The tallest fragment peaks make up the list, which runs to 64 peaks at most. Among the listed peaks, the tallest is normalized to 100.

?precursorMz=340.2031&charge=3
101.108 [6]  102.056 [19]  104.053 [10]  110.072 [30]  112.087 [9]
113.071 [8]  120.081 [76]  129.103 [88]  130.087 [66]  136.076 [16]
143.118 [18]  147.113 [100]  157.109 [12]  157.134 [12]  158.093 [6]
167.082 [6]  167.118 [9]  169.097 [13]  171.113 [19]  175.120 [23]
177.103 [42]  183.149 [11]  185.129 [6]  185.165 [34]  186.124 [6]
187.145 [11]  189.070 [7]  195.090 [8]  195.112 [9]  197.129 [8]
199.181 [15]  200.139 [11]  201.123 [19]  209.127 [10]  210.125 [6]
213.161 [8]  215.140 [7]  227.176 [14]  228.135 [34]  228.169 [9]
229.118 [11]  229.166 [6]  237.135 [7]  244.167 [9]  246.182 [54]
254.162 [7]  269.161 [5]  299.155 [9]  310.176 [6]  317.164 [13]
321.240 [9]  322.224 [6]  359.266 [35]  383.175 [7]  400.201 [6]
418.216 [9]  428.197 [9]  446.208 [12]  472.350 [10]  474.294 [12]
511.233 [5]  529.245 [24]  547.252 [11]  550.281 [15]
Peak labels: 101.11 [a1], 102.06 [imm. E], 104.05 [imm. M], 129.10 [y1-H2O], 130.09 [y1-NH3], 147.11 [y1], 169.10 [b2-NH3], 186.12 [b2], 228.17 [y2-H2O], 246.18 [y2], 299.16 [b3-H2O], 317.16 [b3], 359.27 [y3], 428.20 [b4-H2O], 446.21 [b4], 472.35 [y4], 529.25 [b5-H2O], 547.25 [b5]
Match: KGMETLLVK
How sure: 99%
Formula: C45H83N11O13S | Bond coverage: 7 of 8 | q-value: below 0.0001 | Protein: Cell wall biogenesis protein phosphatase Ssd1 (gul-1, Q1K842) | Protein positions: 1015-1023 | Taxon: Neurospora crassa

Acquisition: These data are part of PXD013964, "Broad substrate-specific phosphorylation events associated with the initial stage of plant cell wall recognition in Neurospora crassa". organism=Neurospora crassa. Conditions of this sample: strain: FGSC 2489; genotype: wild type; medium: Vogel's salts, pre-grown on 2% sucrose; treatment: D-galacturonic acid + L-rhamnose; dose: 1 mM each; time: 2 minute. Digestion of the proteins employed trypsin. The data come from Q Exactive.